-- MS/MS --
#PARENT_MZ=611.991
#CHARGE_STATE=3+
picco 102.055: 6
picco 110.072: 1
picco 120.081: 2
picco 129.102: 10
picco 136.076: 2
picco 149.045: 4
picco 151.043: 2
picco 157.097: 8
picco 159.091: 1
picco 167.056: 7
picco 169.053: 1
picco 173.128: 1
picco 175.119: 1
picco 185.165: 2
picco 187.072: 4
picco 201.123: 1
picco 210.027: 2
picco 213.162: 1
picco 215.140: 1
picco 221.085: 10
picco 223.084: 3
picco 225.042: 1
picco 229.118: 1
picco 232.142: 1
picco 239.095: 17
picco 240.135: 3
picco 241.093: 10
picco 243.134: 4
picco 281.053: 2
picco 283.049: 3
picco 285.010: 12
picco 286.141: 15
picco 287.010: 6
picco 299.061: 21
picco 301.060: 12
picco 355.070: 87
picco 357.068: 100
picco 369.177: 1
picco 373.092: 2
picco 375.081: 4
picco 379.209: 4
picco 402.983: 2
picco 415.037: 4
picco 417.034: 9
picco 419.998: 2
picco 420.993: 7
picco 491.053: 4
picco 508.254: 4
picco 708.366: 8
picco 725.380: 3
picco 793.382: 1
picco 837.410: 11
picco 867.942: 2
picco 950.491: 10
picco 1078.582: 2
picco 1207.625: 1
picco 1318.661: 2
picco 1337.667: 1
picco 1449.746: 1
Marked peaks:
| m/z | ion |
|---|---|
| 102.06 | immonium E |
| 120.08 | immonium F |
| 129.10 | a2 |
| 157.10 | b2 |
| 175.12 | y1 |
| 232.14 | y2 |
| 286.14 | b3 |
| 379.21 | y3 |
| 508.25 | y4 |
| 708.37 | y6 |
| 725.38 | y12 2+ |
| 837.41 | y7 |
| 867.94 | y15 2+ |
| 950.49 | y8 |
| 1078.58 | y9 |
| 1207.63 | y10 |
| 1318.66 | y11-H2O |
| 1449.75 | y12 |
ID: VGEVIEEKIESIEFGR, 99%
Modified residues: none; Explained intensity: 20%; Bonds covered: 13 of 15; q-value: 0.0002; Observed mass: 1832.951 Da

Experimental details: Digestion protease: trypsin. Instrument: Orbitrap Fusion. Fragment m/z values are singly charged equivalents where a charge could be assigned, and as recorded otherwise.